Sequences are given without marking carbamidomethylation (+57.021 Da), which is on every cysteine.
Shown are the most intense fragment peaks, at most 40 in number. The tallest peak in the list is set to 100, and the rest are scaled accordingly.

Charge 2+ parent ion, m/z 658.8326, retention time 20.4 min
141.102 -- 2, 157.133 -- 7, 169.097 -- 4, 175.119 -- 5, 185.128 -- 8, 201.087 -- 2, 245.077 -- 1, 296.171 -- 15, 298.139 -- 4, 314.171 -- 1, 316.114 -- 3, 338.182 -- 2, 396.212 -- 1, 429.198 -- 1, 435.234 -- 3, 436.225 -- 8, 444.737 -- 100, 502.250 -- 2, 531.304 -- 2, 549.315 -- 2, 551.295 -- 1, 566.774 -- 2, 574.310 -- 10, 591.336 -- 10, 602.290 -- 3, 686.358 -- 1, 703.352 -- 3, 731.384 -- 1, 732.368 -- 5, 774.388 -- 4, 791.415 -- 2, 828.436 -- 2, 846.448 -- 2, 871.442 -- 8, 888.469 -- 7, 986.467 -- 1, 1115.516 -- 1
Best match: LAEDPAEPRYR (99%)
Modifications: none
Chemical formula: C57H89N17O19
Monoisotopic mass: 1315.6521 Da
Intensity explained: 86%
Observed mass: 1315.651 Da
Fragment annotation: 175.119 [y1], 338.182 [y2], 591.336 [y4], 791.415 [y6], 396.212 [y6^2], 888.469 [y7], 444.737 [y7^2], 502.250 [y8^2], 566.774 [y9^2], 602.290 [y10^2], 185.128 [b2], 314.171 [b3], 429.198 [b4], 574.310 [y4-17], 703.352 [y5-17], 774.388 [y6-17], 871.442 [y7-17], 436.225 [y7-17^2], 986.467 [y8-17], 1115.516 [y9-17], 157.133 [a2], 141.102 [int. PA-28], 169.097 [int. PA], 201.087 [int. AE], 245.077 [int. ED], 298.139 [int. PAE], 316.114 [int. AED], 551.295 [int. PAEPR]

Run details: Peptide fragmentation: HCD. Origin: chemical peptide synthesis.